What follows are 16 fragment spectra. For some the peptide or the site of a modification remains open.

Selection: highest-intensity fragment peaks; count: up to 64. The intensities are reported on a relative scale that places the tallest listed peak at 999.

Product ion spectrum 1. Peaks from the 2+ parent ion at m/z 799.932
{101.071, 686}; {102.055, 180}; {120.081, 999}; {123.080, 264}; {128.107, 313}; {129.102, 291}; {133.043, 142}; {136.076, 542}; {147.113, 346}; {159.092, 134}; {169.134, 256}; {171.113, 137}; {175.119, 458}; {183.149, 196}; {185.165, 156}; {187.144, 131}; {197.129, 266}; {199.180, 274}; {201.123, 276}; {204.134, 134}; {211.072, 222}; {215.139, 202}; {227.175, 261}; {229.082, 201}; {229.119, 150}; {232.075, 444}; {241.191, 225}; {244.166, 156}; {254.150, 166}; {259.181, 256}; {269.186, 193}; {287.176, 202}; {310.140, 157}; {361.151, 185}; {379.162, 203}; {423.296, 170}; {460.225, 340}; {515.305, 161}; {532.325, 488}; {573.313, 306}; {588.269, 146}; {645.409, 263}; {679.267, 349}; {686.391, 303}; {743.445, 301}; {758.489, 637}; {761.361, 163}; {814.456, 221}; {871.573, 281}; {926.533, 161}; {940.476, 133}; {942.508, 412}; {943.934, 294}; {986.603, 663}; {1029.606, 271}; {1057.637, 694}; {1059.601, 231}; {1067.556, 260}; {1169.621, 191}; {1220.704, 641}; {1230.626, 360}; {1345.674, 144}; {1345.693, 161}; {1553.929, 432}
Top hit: YSQYADILLPLFR
ID confidence: 99%
Other possibilities: none found
Modified residues: none; Calculated monoisotopic mass: 1597.8504 Da; Cleavages seen: 8 of 12
Fragment ions: y1 (175.119), y4 (532.325), y5 (645.409), y6 (758.489), y7 (871.573), y8 (986.603), y9 (1057.637), y10 (1220.704), b3 (379.162), y4-NH3 (515.305), b3-H2O (361.151), Imm-Q (101.071), Imm-F (120.081), Imm-Y (136.076)

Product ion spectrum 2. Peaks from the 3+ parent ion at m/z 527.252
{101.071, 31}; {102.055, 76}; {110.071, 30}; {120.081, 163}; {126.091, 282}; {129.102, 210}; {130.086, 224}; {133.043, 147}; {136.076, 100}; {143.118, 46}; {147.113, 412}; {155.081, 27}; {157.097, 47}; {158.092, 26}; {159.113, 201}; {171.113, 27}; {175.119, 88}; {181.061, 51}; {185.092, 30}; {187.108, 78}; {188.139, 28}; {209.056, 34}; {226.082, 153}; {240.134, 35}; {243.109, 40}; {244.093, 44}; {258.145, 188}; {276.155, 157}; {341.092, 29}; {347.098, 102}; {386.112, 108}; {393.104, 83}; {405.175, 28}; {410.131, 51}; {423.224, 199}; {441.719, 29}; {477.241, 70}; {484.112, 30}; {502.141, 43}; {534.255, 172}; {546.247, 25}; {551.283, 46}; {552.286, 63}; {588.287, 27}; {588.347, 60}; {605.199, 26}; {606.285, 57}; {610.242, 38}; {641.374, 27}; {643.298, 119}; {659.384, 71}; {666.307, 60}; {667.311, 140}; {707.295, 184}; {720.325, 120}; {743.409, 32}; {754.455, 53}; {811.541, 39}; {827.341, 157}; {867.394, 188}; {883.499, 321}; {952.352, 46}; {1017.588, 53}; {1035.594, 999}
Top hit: unassigned

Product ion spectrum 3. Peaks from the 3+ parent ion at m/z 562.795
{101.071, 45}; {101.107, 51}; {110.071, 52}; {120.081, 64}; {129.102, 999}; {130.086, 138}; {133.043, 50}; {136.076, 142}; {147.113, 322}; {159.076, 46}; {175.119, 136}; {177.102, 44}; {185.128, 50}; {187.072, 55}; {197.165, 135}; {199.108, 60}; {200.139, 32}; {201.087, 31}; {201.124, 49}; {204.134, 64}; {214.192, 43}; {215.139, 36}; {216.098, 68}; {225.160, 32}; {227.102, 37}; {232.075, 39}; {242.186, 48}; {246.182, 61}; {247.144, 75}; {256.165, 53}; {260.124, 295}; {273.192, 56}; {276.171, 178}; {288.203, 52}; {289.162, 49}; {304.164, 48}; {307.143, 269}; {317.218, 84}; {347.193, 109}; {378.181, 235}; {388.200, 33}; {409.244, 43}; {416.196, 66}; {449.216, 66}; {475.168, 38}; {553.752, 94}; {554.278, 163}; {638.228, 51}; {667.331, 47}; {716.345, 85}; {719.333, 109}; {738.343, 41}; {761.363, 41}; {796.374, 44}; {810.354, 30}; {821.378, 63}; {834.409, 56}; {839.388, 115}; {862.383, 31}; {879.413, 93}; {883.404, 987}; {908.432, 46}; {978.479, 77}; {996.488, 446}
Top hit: no confident match

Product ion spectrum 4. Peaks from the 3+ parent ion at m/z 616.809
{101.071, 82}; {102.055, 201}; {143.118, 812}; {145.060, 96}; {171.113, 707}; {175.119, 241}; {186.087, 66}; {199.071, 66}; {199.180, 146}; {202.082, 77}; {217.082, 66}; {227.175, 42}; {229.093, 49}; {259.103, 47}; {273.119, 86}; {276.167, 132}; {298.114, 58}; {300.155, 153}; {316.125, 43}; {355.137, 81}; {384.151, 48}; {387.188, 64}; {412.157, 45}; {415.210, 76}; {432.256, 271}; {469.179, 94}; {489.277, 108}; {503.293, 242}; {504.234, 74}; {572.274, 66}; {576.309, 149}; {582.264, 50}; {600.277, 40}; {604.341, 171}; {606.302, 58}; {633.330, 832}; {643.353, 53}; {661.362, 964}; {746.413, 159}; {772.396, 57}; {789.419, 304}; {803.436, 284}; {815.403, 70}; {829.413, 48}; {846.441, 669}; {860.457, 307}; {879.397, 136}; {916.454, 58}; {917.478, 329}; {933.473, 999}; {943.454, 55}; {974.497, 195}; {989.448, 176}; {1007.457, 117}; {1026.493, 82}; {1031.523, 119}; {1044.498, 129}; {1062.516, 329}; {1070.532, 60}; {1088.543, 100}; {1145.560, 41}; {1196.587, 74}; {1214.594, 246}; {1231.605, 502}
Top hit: no peptide assigned

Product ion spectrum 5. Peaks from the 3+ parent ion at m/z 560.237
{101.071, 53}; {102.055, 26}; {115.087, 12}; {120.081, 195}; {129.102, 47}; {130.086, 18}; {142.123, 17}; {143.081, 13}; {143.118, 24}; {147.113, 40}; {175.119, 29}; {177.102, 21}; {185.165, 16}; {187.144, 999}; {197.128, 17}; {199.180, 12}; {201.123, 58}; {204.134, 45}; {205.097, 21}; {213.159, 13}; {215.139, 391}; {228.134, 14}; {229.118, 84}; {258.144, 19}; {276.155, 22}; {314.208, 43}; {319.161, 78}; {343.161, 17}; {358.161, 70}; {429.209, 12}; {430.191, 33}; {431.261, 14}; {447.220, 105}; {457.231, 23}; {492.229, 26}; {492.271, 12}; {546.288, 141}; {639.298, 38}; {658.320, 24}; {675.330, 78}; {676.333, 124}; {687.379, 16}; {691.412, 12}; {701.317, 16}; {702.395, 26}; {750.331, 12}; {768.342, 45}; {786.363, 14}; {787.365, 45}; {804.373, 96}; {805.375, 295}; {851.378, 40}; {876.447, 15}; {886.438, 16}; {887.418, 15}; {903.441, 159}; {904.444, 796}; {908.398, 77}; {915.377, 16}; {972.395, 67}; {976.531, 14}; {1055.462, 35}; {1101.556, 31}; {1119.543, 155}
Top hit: EEEEEEVSEAEQNK
ID confidence: 30%
Other possibilities: none of these (70%)
Fragment ions: y1 (147.113), y7 (805.375), y8 (904.444), y1-H2O (129.102), y1-NH3 (130.086), y6-NH3 (701.317), y7-H2O (787.365), y8-H2O (886.438), y8-NH3 (887.418), a1 (102.055), internal-EEV (358.161), Imm-Q (101.071)

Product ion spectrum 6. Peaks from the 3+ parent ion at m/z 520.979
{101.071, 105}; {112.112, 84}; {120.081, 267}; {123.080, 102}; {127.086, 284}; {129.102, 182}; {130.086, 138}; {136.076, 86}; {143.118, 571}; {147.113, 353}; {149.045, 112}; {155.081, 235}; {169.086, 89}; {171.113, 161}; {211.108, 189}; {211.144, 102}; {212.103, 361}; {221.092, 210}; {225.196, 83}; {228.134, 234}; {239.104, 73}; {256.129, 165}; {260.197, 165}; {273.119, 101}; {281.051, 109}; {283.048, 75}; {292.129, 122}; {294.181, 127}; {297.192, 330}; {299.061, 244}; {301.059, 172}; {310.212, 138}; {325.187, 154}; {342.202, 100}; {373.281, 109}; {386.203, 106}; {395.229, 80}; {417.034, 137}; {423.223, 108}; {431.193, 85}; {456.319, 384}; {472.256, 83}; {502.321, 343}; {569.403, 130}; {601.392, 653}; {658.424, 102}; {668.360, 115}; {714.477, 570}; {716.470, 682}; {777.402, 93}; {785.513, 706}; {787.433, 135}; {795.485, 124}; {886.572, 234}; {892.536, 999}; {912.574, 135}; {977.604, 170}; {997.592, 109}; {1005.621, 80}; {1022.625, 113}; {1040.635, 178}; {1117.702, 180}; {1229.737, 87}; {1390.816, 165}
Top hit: GLGSQLLPHVASIIR
ID confidence: 75%
Other possibilities: none of these (25%)
Fragment ions: y6 (658.424), y7 (795.485), y8 (892.536), y9 (1005.621), y13 (1390.816), b2 (171.113), b3 (228.134), y11-NH3 (1229.737), a2 (143.118), Imm-Q (101.071)

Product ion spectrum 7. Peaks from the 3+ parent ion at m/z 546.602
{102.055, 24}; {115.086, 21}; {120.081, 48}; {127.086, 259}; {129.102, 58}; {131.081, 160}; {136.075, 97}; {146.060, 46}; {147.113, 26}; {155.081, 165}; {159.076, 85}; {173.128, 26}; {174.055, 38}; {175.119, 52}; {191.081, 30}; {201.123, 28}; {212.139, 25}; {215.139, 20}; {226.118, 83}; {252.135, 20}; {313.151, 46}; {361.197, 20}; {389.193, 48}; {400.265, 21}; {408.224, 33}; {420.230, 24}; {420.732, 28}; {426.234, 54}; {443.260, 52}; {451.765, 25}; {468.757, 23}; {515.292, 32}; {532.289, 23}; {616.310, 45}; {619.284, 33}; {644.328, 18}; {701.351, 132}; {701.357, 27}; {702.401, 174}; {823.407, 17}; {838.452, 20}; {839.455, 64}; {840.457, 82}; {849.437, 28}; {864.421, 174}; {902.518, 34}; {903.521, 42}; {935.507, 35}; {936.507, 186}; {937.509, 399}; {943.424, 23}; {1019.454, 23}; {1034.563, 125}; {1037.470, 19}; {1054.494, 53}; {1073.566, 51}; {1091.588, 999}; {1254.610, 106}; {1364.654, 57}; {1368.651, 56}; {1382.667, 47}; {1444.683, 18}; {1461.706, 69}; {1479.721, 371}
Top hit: not identified

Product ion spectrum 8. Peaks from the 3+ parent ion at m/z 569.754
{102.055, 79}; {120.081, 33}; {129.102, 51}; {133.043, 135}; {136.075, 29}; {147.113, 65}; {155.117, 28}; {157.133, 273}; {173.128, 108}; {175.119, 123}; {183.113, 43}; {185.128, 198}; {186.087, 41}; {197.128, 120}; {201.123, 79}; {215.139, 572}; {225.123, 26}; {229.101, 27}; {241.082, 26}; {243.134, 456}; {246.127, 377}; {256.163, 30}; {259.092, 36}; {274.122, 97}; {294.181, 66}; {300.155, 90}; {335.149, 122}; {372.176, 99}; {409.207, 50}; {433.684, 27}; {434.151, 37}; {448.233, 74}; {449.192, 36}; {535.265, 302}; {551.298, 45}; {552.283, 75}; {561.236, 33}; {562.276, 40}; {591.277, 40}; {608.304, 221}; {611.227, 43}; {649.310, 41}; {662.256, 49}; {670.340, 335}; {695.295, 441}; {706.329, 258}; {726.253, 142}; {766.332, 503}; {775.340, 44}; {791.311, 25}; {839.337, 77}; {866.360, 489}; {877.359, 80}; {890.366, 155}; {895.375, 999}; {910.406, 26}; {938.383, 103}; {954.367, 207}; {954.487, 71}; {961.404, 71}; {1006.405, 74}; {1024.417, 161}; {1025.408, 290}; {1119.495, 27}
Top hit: none found

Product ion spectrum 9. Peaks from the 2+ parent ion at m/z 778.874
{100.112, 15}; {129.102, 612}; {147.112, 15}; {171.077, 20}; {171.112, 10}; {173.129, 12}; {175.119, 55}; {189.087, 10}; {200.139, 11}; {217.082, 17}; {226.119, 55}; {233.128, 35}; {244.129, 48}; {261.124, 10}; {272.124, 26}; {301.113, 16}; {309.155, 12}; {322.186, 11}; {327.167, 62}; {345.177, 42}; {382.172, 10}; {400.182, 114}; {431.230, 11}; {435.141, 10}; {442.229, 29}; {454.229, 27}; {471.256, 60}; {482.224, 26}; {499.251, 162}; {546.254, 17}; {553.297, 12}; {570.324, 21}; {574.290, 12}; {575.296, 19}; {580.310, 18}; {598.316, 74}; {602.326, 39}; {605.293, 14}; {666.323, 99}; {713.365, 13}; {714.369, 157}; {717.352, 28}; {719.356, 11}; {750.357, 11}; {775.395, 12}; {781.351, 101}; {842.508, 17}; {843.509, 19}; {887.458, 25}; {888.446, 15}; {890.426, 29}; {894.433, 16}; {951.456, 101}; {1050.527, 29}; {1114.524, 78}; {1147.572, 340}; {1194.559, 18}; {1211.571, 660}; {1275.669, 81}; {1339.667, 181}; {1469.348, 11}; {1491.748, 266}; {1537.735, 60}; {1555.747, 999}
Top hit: unknown

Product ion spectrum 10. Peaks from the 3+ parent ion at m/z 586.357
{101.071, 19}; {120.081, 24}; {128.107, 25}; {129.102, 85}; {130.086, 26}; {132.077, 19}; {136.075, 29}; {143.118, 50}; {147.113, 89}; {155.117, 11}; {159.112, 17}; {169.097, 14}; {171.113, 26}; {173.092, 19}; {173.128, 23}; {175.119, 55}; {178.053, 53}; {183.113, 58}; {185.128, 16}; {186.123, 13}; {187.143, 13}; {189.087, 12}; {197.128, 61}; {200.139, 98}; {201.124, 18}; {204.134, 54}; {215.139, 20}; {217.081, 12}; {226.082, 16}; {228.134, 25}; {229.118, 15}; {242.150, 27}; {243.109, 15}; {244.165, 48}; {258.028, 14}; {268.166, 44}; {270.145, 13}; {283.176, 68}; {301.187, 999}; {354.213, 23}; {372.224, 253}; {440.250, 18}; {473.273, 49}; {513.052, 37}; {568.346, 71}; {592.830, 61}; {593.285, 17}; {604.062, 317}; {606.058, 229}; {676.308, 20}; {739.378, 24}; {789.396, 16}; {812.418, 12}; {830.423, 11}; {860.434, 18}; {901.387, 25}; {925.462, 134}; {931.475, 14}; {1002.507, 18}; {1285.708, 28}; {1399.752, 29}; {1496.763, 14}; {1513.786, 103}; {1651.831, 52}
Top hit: no reliable match

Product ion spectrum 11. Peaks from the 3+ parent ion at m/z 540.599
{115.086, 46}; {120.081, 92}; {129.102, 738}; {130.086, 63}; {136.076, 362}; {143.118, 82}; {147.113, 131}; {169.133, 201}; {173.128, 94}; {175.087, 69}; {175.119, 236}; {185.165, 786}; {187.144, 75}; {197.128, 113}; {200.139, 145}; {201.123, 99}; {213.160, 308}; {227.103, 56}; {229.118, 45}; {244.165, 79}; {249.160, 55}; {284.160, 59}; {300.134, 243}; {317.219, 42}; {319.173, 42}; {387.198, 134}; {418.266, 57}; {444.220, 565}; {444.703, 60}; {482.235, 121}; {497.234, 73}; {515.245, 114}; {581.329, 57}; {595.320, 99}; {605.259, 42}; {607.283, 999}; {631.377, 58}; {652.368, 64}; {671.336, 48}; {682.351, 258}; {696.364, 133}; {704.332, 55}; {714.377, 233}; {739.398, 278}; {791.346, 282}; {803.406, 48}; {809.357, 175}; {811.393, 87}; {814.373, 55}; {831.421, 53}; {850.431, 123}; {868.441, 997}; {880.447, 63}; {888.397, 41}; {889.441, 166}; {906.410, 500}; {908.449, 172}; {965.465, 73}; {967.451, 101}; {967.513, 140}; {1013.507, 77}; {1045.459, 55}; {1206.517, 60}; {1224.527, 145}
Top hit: unidentified

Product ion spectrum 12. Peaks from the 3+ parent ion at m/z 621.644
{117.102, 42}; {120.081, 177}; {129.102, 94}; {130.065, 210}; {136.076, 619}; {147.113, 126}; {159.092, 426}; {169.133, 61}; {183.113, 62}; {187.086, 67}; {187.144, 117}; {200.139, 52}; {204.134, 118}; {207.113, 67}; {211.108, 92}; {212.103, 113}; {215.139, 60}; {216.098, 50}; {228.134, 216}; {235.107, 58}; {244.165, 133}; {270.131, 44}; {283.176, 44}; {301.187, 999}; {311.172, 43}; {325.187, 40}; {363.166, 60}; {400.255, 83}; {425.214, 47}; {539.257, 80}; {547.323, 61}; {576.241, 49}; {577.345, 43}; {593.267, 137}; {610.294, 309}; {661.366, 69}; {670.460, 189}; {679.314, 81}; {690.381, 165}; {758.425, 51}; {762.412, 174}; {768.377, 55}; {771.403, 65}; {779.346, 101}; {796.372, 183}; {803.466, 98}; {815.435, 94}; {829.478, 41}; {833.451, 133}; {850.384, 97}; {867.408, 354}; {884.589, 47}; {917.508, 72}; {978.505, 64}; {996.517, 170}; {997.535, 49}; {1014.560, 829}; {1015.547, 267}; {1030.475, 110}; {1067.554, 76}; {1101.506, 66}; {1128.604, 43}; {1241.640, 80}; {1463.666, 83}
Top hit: not identified

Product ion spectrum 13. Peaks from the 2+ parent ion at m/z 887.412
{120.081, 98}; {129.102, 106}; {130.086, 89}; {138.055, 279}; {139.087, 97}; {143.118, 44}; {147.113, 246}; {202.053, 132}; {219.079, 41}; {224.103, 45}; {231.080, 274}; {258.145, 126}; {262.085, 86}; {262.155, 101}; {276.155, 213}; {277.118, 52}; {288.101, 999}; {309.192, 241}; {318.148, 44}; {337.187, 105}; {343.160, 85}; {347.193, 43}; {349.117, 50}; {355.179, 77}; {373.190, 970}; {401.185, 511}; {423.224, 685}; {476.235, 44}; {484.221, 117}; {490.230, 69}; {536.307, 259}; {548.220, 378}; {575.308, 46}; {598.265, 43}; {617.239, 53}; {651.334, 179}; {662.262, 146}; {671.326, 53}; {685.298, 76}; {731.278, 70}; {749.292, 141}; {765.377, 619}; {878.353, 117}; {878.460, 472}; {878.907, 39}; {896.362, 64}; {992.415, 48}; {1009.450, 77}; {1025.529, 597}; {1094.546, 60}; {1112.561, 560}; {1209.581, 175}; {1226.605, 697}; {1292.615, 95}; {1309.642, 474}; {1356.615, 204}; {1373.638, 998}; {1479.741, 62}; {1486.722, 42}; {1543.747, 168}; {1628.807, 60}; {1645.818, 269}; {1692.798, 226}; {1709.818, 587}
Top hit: unidentified

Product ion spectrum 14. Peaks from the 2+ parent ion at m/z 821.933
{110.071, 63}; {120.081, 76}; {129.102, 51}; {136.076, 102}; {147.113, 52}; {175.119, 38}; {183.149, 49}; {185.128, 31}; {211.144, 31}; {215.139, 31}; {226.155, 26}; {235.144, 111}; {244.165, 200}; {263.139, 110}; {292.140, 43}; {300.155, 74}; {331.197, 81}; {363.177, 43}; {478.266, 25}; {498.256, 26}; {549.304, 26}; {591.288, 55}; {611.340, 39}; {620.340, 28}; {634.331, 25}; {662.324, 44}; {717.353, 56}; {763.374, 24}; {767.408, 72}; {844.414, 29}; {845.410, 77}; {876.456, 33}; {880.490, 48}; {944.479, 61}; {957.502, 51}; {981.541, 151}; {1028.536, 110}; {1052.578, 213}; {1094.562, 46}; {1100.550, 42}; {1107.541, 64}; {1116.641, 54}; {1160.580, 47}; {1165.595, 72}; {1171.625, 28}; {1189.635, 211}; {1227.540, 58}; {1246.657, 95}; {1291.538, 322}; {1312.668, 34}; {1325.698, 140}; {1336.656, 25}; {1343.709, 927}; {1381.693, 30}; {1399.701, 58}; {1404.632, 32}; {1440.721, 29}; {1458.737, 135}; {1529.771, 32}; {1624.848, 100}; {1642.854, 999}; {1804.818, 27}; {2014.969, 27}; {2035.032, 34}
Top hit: LADTGGIPFVGSFHPK
ID confidence: 75%
Other possibilities: none of these (25%)
Fragment ions: y1 (147.113), y2 (244.165), y13 (1343.709), y14 (1458.737), y15 (1529.771), b2 (185.128), b3 (300.155), b11 (1028.536), b14 (1399.701), y1-H2O (129.102), y2-H2O (226.155), y13-H2O (1325.698), y14-H2O (1440.721), b14-H2O (1381.693), precursor (1642.854), Imm-H (110.071), Imm-F (120.081)

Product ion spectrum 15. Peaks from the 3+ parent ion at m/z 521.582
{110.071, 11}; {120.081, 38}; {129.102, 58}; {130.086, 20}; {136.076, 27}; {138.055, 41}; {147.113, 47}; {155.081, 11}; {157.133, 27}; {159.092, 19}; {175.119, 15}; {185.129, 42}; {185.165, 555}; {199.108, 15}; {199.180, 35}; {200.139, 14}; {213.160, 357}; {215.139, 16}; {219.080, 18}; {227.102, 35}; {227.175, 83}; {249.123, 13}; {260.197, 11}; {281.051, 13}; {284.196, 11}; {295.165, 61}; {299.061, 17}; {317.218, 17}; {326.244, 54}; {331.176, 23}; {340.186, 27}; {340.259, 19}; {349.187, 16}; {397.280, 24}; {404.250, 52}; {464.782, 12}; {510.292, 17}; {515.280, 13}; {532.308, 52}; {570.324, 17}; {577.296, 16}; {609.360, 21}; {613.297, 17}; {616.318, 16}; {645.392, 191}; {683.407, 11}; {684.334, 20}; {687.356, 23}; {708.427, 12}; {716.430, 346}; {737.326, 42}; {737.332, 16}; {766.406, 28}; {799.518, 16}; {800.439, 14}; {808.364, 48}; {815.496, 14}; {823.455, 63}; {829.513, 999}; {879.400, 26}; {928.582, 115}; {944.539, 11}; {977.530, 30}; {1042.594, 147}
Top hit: no confident match

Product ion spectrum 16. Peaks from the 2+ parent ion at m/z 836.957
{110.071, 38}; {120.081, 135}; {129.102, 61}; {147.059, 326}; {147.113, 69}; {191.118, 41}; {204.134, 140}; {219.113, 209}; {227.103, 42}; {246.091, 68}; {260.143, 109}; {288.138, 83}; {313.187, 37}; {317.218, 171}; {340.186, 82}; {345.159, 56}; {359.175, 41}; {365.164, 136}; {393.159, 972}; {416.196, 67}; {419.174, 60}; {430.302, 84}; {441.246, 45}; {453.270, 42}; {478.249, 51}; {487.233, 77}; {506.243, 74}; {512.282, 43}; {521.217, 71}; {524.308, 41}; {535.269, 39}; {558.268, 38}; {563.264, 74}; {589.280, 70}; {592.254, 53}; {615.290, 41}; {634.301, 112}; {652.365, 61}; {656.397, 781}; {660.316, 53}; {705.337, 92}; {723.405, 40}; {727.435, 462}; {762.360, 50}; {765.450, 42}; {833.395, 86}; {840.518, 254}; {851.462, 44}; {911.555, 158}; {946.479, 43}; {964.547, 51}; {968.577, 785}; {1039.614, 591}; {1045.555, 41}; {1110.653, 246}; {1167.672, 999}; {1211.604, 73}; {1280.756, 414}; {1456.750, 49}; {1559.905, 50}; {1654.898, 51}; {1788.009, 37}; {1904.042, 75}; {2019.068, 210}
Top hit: unknown

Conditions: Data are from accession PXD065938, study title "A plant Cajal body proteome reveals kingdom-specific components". The sample material stems from Nicotiana benthamiana. Enzymatic digestion was performed using trypsin. Note that fragments of known charge are reported as if singly charged.